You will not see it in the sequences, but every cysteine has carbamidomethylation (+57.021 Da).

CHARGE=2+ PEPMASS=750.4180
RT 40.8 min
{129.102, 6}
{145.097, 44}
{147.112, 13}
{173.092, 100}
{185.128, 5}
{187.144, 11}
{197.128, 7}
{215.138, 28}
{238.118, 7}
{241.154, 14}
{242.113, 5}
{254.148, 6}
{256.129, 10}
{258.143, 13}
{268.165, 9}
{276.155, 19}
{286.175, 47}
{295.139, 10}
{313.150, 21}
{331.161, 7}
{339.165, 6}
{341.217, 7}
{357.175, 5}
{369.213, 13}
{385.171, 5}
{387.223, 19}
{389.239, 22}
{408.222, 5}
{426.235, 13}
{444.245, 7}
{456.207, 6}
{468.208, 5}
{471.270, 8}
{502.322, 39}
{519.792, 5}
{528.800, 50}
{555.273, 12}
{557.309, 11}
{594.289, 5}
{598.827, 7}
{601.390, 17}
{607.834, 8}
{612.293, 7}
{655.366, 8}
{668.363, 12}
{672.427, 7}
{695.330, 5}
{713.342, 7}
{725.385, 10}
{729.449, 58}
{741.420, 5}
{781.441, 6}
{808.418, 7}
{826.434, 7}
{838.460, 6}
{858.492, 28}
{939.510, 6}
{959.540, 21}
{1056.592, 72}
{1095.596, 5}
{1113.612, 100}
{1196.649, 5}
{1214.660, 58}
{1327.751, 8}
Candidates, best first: {"TALTGPTEGAVLLEK": "99%"}
Modified residues: none; Molecular formula: C66H114N16O23; Calculated mass: 1498.8243 Da; Precursor neutral mass: 1498.821 Da; Order not shown by the fragments: T1-A2
Annotated peaks:
{129.102, 6} = y1-H2O+
{145.097, 44} = a2+
{147.112, 13} = y1+
{173.092, 100} = b2+
{185.128, 5} = int(AL)
{187.144, 11} = int(LT-CO)
{197.128, 7} = int(LT-H2O)
{215.138, 28} = int(LT)
{238.118, 7} = int(TGP-H2O)
{241.154, 14} = n/a
{242.113, 5} = n/a
{254.148, 6} = n/a
{256.129, 10} = int(TGP)
{258.143, 13} = y2-H2O+
{268.165, 9} = b3-H2O+
{276.155, 19} = y2+
{286.175, 47} = b3+
{295.139, 10} = n/a
{313.150, 21} = n/a
{331.161, 7} = n/a
{339.165, 6} = n/a
{341.217, 7} = int(GAVL)
{357.175, 5} = int(TGPT)
{369.213, 13} = b4-H2O+
{385.171, 5} = int(GPTE)
{387.223, 19} = b4+
{389.239, 22} = y3+
{408.222, 5} = n/a
{426.235, 13} = b5-H2O+
{444.245, 7} = b5+
{456.207, 6} = int(PTEGA)
{468.208, 5} = n/a
{471.270, 8} = y9-H2O++
{502.322, 39} = y4+
{519.792, 5} = y10-H2O++
{528.800, 50} = y10++
{555.273, 12} = int(PTEGAV)
{557.309, 11} = y11++
{594.289, 5} = n/a
{598.827, 7} = y12-H2O++
{601.390, 17} = y5+
{607.834, 8} = y12++
{612.293, 7} = n/a
{655.366, 8} = y13-H2O++
{668.363, 12} = n/a
{672.427, 7} = y6+
{695.330, 5} = n/a
{713.342, 7} = n/a
{725.385, 10} = n/a
{729.449, 58} = y7+
{741.420, 5} = n/a
{781.441, 6} = n/a
{808.418, 7} = n/a
{826.434, 7} = n/a
{838.460, 6} = n/a
{858.492, 28} = y8+
{939.510, 6} = n/a
{959.540, 21} = y9+
{1056.592, 72} = y10+
{1095.596, 5} = y11-H2O+
{1113.612, 100} = y11+
{1196.649, 5} = y12-H2O+
{1214.660, 58} = y12+
{1327.751, 8} = y13+

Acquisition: Sample details: run type: standard. Precursors were fragmented using HCD. Origin: chemical peptide synthesis.